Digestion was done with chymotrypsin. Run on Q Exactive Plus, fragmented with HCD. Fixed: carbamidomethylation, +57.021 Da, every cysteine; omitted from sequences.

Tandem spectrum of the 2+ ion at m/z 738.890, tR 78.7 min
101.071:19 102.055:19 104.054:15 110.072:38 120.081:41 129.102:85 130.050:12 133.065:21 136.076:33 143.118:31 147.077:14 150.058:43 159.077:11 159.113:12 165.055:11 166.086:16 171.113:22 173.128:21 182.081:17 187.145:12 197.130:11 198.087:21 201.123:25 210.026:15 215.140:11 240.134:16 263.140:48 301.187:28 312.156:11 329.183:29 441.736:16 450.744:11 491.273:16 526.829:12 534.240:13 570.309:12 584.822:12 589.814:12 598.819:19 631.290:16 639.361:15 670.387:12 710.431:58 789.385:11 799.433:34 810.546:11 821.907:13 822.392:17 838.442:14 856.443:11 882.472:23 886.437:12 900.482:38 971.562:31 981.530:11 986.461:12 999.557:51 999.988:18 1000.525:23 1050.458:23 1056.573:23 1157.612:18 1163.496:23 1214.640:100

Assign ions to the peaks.
y1+ +M	150.058
y2+ +I	263.140
b6+	670.387
b7+ +E	799.433
b8+ +T	900.482
b8++	450.744
b9+ +V	999.557
b10+ +G	1056.573
b11+ +T	1157.612
b12+ +G	1214.640
y8-H2O+	789.385
b8-H2O+	882.472
b8-H2O++	441.736
b9-H2O+	981.530
b9-H2O++	491.273
b11-H2O++	570.309
b12-H2O++	598.819
internal GTGI	329.183
Imm-E	102.055
Imm-M	104.054

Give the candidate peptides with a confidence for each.
IRDIATETVGTGIM
P(correct): 99%
Lower-ranked matches: none

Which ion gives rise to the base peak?
The peak at m/z 1214.640 is assigned to b12+, which represents the first 12 residues (IRDIATETVGTG), charge 1+.

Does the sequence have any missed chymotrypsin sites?
The peptide contains none.